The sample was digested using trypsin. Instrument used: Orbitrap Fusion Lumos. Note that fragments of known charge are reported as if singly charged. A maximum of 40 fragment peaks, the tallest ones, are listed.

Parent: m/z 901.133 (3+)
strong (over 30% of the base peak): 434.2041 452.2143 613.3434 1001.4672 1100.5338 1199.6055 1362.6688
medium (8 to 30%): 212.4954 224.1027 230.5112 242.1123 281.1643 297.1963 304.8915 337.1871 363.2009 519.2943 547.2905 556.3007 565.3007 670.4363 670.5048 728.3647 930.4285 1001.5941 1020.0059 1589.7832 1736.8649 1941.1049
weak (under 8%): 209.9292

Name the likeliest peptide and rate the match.
1. [Gln->pyro-Glu]-QVGPSIVSTLFNIYVVASDDHISTR [very strong, 99%]

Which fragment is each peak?
224.1027 (internal GPS-H2O) | 242.1123 (internal GPS) | 363.2009 (y3) | 434.2041 (b5-H2O) | 452.2143 (b5) | 547.2905 (b6-H2O) | 565.3007 (b6) | 613.3434 (y5) | 728.3647 (y6) | 930.4285 (y8) | 1001.4672 (y9) | 1100.5338 (y10) | 1199.6055 (y11) | 1362.6688 (y12) | 1589.7832 (y14) | 1736.8649 (y15)

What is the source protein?
ARF guanine-nucleotide exchange factor 2 (GEA2, P39993), residues 812 to 836.